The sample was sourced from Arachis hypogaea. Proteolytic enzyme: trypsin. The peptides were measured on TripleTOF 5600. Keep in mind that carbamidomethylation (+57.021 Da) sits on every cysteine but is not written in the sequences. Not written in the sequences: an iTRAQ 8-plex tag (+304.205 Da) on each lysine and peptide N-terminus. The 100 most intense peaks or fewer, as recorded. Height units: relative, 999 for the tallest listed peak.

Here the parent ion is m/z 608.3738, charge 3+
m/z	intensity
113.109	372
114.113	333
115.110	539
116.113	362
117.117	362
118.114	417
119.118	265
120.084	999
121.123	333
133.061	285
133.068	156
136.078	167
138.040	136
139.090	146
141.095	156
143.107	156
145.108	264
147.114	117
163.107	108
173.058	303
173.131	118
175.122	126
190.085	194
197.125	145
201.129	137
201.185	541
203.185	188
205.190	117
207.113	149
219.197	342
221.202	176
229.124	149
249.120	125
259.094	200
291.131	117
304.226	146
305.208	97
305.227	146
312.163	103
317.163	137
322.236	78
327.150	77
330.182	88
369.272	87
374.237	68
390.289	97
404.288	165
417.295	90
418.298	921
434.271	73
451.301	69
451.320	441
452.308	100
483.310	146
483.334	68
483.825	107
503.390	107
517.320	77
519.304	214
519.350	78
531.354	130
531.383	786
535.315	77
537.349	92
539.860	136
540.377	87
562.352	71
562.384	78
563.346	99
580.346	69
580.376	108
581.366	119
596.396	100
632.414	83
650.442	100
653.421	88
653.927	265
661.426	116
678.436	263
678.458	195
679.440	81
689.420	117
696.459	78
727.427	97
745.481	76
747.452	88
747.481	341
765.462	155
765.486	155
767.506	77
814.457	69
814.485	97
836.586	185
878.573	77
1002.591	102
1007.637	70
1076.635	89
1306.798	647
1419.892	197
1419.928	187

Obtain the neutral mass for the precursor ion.
From (m/z − 1.00728) × 3 we get 1822.100 Da.

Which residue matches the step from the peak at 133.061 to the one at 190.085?
The separation is 57.024, consistent with glycine (G) at residue mass 57.021.

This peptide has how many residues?
11 residues.

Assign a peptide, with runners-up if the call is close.
* KVELLDLLTGN [0.98]

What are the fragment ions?
1306.798 → b6
115.110 → reporter
118.114 → reporter
113.109 → reporter
116.113 → reporter
117.117 → reporter
114.113 → reporter
173.058 → y2-17
133.061 → y1
119.118 → reporter
653.927 → b6^2
1419.892 → b7
190.085 → y2
836.586 → b2
483.310 → b3^2
539.860 → b4^2
531.354 → b4-17^2
291.131 → y3
596.396 → b5^2

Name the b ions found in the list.
b2, b3, b4, b5, b6 and b7.

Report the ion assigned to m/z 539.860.
m/z 539.860 is identified as b4^2, representing the first 4 residues (KVEL), charge 2+.

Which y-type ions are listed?
y1, y2 and y3.

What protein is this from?
Rho-N domain-containing protein 1 (DS421_19g640630, A0A6B9V4V0), residues 360 to 370.